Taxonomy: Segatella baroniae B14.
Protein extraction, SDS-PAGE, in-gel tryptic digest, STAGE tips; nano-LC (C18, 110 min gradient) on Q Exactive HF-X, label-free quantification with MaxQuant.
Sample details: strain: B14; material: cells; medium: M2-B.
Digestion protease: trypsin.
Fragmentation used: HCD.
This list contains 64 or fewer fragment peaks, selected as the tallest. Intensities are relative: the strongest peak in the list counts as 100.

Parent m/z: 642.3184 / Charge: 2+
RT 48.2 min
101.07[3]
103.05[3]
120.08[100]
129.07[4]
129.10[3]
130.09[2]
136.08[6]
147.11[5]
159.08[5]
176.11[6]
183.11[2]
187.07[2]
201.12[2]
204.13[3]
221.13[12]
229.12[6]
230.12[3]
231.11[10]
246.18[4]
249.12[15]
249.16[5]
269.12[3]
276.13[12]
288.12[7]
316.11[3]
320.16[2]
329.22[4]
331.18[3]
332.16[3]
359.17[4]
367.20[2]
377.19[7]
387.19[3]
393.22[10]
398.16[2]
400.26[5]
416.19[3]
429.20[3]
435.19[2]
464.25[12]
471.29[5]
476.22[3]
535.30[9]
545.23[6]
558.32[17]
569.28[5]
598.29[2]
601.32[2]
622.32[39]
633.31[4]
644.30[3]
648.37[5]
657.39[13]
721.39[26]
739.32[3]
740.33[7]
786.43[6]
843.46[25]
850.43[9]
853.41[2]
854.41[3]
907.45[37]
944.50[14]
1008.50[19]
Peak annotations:
* 147.11 = y1 +K
* 246.18 = y2 +V
* 393.22 = y3 +M[+15.9949]
* 464.25 = y4 +A
* 535.30 = y5 +A
* 622.32 = y6 +S
* 721.39 = y7 +V
* 850.43 = y8 +E
* 907.45 = y9 +G
* 1008.50 = y10 +T
* 129.07 = b2 +GA
* 276.13 = b3 +F
* 129.10 = y1-H2O
* 130.09 = y1-NH3
* 329.22 = y3-CH4SO
* 400.26 = y4-CH4SO
* 471.29 = y5-CH4SO
* 558.32 = y6-CH4SO
* 657.39 = y7-CH4SO
* 786.43 = y8-CH4SO
* 843.46 = y9-CH4SO
* 944.50 = y10-CH4SO
* 569.28 = y11-H2O++
* 359.17 = b4-H2O
* 545.23 = b6-H2O
* 644.30 = b7-H2O
* 101.07 = a2
* 633.31 = precursor-H2O++
* 159.08 = internal TG
* 187.07 = internal GE
* 201.12 = internal EV-CO
* 221.13 = internal FT-CO
* 229.12 = internal EV
* 230.12 = internal SAA
* 231.11 = internal FT-H2O
* 249.12 = internal FT
* 288.12 = internal TGE
* 320.16 = internal AFT
* 387.19 = internal TGEV
* 435.19 = internal FTGE
* 120.08 = Imm-F
Call: GAFTGEVSAAM[+15.9949]VK - 99%
Calculated mass: 1282.6227 Da
Error: -0.4 ppm
Share of listed intensity explained: 85%
Protein's organism: Segatella baroniae
Observed mass: 1282.622 Da
Order not fixed by the main ion series: G1-A2